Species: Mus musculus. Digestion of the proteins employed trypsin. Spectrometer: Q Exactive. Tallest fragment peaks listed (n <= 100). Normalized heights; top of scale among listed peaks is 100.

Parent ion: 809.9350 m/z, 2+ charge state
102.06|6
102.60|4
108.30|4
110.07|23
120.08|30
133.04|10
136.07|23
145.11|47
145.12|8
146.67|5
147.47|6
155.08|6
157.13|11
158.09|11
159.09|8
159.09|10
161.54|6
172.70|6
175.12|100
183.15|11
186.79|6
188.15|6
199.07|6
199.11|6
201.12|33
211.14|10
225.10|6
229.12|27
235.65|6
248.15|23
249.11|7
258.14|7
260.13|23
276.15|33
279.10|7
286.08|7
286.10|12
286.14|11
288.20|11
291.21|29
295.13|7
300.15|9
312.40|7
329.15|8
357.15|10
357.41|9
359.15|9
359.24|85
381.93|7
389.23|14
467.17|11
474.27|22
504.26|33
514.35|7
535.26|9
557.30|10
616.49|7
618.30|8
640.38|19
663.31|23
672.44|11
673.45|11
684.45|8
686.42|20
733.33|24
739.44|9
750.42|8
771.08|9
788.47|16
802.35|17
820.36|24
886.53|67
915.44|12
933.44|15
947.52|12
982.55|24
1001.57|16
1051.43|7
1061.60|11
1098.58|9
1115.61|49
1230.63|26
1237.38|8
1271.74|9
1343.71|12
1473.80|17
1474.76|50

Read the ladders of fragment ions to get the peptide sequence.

Precursor m/z 809.9350, charge 2+, neutral mass 1617.855 Da.

y-ion ladder, read starting at the C-terminus, from H2O plus a proton (19.018):
y1 175.12: +156.10 = R
y2 288.20: +113.08 = L/I
y3 359.24: +71.04 = A
y4 474.27: +115.03 = D
y6 686.42: +212.15 = a gap (could be L/I + V, in either order)
y8 886.53: +200.11 = a gap (could be L/I + S, or T + V, in either order)
y9 1001.57: +115.04 = D
y10 1115.61: +114.04 = N
y11 1230.63: +115.02 = D
y12 1343.71: +113.08 = L/I
Gap from the last y ion to MH+: 275.15 = M with the terminal +144.10

Reading the b ions from the N-terminus, with a proton (1.007) as the start:
b1 276.15: +275.14 = M with the terminal +144.10
b2 389.23: +113.08 = L/I
b3 504.26: +115.03 = D
b4 618.30: +114.04 = N
b5 733.33: +115.03 = D
b6 820.36: +87.03 = S
b7 933.44: +113.08 = L/I

What the steps support is [iTRAQ4plex]-MLDNDSL{212.15}DALR; they leave the rest open. L = Leu or Ile.

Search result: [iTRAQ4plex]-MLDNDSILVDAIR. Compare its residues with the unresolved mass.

The gap of 212.15 is LV, calculated 212.152.
Total: 1617.852 Da calculated, 1617.855 Da from the precursor.

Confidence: very high, 99%
Peak identities:
145.11: whole tag
158.09: y1-NH3
175.12: y1
201.12: internal SI
229.12: internal LD
248.15: a1
276.15: b1
286.14: internal VDA
288.20: y2
300.15: internal DAI
359.24: y3
389.23: b2
474.27: y4
504.26: b3
618.30: b4
686.42: y6
733.33: b5
802.35: b6-H2O
820.36: b6
886.53: y8
915.44: b7-H2O
933.44: b7
1001.57: y9
1098.58: y10-NH3
1115.61: y10
1230.63: y11
1343.71: y12